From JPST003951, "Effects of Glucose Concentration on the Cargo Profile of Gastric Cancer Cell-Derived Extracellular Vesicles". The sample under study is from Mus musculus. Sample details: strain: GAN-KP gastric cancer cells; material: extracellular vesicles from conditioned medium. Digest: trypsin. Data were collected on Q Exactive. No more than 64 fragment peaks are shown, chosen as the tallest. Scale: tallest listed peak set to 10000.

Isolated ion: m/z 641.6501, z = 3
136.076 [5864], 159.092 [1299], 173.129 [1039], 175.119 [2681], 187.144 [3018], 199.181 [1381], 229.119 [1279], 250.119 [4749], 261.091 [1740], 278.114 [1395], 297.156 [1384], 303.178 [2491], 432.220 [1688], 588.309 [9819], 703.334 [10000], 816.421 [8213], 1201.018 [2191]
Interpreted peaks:
m/z 175.119: y1 +R
m/z 303.178: y2 +Q
m/z 432.220: y3 +E
m/z 588.309: y5 +GV
m/z 703.334: y6 +D
m/z 816.421: y7 +L
m/z 278.114: b2 +NY
m/z 250.119: a2
m/z 229.119: int(LD)
m/z 136.076: Y immonium
Shortlist:
1. NYEC[Carbamidomethyl]LVNTLLDGVEQR (0.90)
Modifications: carbamidomethylation on C4 | Error: +4.2 ppm | Bonds covered: 7 of 15 | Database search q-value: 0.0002